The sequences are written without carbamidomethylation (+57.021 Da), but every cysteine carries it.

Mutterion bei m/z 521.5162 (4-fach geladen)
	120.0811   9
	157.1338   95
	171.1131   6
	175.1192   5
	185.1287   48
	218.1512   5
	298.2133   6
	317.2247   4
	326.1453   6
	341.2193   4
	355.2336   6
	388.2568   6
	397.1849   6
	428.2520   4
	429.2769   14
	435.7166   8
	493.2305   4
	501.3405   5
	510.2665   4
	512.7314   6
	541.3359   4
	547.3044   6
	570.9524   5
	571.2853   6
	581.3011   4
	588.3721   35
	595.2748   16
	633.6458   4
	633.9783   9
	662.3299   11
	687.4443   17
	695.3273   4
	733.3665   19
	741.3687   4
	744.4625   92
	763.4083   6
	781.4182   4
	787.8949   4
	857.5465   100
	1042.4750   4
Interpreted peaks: 175.12 y1 +R, 547.30 y5, 662.33 y6 +D, 733.37 y7 +A, 435.72 y8++ +H, 493.23 y9++ +D, 1042.48 y10 +G, 595.27 y11++ +F, 397.18 y11+++, 695.33 y13++ +SI, 570.95 y16+++ +HAL, 633.65 y18+++ +ST, 185.13 b2 +AL, 510.27 b5 +STH, 581.30 b6 +A, 781.42 b8 +LS, 512.73 y10-H2O++, 763.41 b8-H2O, 157.13 a2, 326.15 int(STH), 120.08 imm. F, 571.29 y16+++ M+1
Proposed peptide: ALSTHALSIFGDHADVMAAR
Certainty: confident
PTMs: none
Elemental formula: C90H143N27O28S
Theoretical neutral mass: 2082.0317 Da
Precursor error: +1.9 ppm
Matched intensity: 46%
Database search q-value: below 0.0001

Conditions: Organism(s): Moorella thermoacetica ATCC 39073. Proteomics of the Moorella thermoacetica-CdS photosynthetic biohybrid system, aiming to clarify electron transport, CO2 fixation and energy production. Recorded for this sample: strain: ATCC 39073. Cleaved with trypsin. Tandem mass spectra were obtained on Orbitrap Fusion Lumos by means of HCD fragmentation.